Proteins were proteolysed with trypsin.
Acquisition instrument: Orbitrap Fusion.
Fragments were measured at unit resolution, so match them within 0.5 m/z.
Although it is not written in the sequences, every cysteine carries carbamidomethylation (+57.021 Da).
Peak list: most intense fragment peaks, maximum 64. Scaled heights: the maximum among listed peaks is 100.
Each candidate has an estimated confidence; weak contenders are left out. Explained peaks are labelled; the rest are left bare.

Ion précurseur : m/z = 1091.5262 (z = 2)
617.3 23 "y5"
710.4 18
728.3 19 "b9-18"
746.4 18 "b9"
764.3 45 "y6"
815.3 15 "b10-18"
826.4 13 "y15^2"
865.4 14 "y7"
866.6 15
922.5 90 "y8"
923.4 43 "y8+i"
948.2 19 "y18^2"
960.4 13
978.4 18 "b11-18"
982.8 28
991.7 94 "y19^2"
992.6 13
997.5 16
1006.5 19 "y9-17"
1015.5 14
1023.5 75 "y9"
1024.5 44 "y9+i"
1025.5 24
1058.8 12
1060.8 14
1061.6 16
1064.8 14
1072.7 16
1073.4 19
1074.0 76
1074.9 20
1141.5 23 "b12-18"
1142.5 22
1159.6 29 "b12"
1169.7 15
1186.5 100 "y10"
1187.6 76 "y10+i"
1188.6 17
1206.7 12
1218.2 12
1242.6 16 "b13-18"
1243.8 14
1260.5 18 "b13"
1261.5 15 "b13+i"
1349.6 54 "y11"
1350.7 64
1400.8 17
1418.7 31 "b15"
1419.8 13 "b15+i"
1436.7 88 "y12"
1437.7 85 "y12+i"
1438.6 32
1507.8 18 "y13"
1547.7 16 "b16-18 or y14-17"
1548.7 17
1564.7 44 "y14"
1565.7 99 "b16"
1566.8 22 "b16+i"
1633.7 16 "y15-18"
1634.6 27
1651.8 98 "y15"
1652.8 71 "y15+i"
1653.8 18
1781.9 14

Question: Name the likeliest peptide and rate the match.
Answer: TVSSGVSGASYYTGTFNTINR 99%

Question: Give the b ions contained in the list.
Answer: b9, b12, b13, b15 and b16.

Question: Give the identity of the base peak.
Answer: Ion: y10. m/z: 1186.5. Corresponds to the last 10 residues (YTGTFNTINR), charge 1+.

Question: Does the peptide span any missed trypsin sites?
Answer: Count: 0.